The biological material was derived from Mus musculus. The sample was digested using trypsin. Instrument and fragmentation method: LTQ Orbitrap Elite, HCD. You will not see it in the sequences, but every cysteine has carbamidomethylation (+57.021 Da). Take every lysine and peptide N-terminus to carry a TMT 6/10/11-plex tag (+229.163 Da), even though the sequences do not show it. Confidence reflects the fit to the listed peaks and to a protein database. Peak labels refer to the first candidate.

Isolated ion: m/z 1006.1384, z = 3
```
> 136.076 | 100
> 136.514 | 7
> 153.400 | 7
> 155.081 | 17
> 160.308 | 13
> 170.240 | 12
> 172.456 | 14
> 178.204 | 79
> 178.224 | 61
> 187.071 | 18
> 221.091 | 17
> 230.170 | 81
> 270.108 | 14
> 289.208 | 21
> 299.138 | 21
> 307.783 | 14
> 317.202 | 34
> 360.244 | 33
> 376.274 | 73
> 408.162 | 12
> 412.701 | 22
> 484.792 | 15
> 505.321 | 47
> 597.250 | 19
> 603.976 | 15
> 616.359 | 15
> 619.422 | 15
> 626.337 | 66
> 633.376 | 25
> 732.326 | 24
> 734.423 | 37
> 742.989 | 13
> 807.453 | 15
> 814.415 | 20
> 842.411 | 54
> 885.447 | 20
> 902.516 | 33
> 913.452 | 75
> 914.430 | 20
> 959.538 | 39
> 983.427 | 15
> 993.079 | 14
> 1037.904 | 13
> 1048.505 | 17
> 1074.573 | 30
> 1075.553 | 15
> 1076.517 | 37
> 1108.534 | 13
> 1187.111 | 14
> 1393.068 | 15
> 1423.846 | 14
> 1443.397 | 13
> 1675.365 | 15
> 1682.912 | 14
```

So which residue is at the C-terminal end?
Lysine [K].

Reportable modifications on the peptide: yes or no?
Modifications to report: none.

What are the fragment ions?
imm Y = 136.076, internal GP = 155.081, internal GE = 187.071, internal YG = 221.091, intact tag = 230.170, internal DGP = 270.108, a1+ = 289.208, b1+ = 317.202, y1+ = 376.274, y2+ = 505.321, internal PPDSEA = 597.250, y3-NH3+ = 616.359, b4+ = 626.337, y3+ = 633.376, y4+ = 734.423, a6+ = 814.415, b6+ = 842.411, y6+ = 902.516, b7+ = 913.452, y7+ = 959.538, y8+ = 1074.573, b8+ = 1076.517

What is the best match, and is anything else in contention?
SPPDSEAYYGETDSDVDGPATQEK, confident, 99%

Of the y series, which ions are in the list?
y1, y2, y3, y4, y6, y7 and y8.